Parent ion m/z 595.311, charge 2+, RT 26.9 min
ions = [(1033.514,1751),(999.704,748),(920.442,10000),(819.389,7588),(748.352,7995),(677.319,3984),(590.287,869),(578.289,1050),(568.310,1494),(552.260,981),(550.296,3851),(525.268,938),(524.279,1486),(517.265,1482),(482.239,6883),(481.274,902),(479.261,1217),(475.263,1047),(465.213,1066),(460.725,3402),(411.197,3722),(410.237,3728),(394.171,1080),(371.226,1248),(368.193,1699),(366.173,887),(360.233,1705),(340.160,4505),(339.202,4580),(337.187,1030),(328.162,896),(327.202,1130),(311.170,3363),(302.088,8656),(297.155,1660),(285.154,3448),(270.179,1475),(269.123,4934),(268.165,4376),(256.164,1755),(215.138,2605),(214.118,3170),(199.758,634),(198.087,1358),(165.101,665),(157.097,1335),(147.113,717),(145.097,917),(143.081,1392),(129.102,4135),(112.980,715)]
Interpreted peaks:
360.233 y3
475.263 y4
590.287 y5
677.319 y6
748.352 y7
819.389 y8
920.442 y9
460.725 y9^2
1033.514 y10
517.265 y10^2
157.097 b2
270.179 b3
371.226 b4
366.173 y7-NH3^2
129.102 a2
Leading candidate: GVITAASDDKGR
ID confidence: 0.99
Mods: none; Elemental formula: C48H84N16O19; Theoretical neutral mass: 1188.6099 Da; Bonds covered: 8 of 11; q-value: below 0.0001; Observed mass: 1188.607 Da; Residues the ladder does not order: G1-V2, K10-R12

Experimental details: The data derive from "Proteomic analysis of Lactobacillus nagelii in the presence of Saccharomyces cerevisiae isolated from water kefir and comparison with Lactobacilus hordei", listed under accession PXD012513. Sample conditions: organism: Liquorilactobacillus hordei; strain: TMW 1.1822; material: whole culture cells; treatment: none (single culture); time: 10 hour; medium: water kefir medium. Proteins were cut into peptides with trypsin. Fragmentation: HCD; instrument: Q Exactive HF.